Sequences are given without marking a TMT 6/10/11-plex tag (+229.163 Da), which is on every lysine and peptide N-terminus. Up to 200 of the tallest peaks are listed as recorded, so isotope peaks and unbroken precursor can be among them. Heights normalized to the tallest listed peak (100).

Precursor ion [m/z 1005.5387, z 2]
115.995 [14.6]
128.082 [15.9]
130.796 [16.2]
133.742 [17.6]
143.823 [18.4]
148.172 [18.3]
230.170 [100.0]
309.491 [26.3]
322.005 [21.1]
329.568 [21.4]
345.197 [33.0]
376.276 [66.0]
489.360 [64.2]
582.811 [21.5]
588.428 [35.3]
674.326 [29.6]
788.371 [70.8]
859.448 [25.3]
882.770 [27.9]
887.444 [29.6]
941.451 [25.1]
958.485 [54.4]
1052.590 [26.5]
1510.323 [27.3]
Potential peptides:
1. DTNNNVAYWDVLK, 99%
Mods: only the fixed ones
Calculated mass: 2009.0624 Da
Precursor error: +0.2 ppm
Matched intensity: 69%
Bond coverage: 8 of 12
Precursor neutral mass: 2009.063 Da
Stretches of unproven order: T2-N4, Y8-D10
Fragment assignments:
230.170: intact tag
788.371: b5
376.276: y1
489.360: y2
958.485: b7
588.428: y3
345.197: b1
674.326: b4
887.444: b6
1052.590: y6
859.448: a6
941.451: b7-NH3

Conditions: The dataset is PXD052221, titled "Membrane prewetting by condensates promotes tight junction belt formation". The sample analysed here came from Canis lupus familiaris. Experimental condition: strain: MDCK-II. The protease used was trypsin. Mass spectrometer: Orbitrap Fusion Lumos.